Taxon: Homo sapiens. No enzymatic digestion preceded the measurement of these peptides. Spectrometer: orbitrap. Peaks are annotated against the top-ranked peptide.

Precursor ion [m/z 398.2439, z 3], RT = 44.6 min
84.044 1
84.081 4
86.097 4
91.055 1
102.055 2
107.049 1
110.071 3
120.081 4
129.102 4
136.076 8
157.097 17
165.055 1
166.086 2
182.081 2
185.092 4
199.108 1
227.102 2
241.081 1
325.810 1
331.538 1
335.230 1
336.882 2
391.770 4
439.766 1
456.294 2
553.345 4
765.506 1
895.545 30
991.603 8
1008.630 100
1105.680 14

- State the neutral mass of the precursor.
  M = (m/z − 1.00728) × 3 = 1191.710 Da.

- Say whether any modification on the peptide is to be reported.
  None.

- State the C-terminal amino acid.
  L/I = leucine or isoleucine.

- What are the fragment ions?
  - y(5)^2, 335.23
- y(6)^2 +L, 391.77
- y(7)^2 +E, 456.29
- y(8) +P, 1008.63
- y(8)^3, 336.88
- y(9) +P, 1105.68
- y(9)^2, 553.35
- b(2) +SP, 185.09
- y(6)-NH3, 765.51
- y(8)-NH3, 991.60
- a(2), 157.10
- PE-CO internal, 199.11
- PE internal, 227.10
- Imm-E-H2O, 84.04
- Imm-K-NH3, 84.08
- Imm-L/I, 86.10
- Imm-E, 102.06

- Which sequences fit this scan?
  SPPELKRPRL (99%)